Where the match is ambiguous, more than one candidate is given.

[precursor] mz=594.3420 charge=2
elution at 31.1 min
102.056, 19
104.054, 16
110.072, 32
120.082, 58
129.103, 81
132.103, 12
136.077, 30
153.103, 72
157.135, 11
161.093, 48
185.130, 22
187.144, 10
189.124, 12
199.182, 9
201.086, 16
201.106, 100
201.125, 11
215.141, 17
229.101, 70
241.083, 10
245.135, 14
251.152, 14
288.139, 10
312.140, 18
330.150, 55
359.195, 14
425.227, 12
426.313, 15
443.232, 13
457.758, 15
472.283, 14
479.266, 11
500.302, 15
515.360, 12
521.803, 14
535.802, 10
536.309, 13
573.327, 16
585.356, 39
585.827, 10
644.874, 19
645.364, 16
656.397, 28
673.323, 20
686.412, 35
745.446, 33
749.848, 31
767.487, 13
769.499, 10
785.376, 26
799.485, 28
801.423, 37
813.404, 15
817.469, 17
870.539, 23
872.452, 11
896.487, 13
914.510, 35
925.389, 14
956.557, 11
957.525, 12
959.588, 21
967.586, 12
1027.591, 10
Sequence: PMTITEKILAA
ID confidence: near certain
PTMs: none
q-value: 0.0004
Observed mass: 1186.669 Da
Cleavage: one end was not made by the enzyme
Order taken from the database: P1-M2, T5-E6
What each peak is:
201.106 → a2
229.101 → b2
330.150 → b3
161.093 → y2
801.423 → b7
914.510 → b8
745.446 → y7
959.588 → y9
673.323 → b6
102.056 → imm. E
312.140 → b3-H2O
104.054 → imm. M
457.758 → b8++
426.313 → internal-KILA
472.283 → internal-ITEK
359.195 → internal-TEK
896.487 → b8-H2O
443.232 → b4
425.227 → b4-H2O
515.360 → y5
1027.591 → b9
585.827 → parent-NH3++

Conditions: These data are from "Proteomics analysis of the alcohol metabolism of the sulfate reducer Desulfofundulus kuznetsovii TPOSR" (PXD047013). Sample source (organism): Desulfofundulus sp. TPOSR. Sample details: strain: TPOSR (DSM 110707); genome: GCF_011393055.1; material: cells; treatment: methanol (20 mM) as electron donor; time: mid-exponential phase. Digestion was done with trypsin. Spectra were acquired by HCD fragmentation; the instrument was Orbitrap Exploris 480.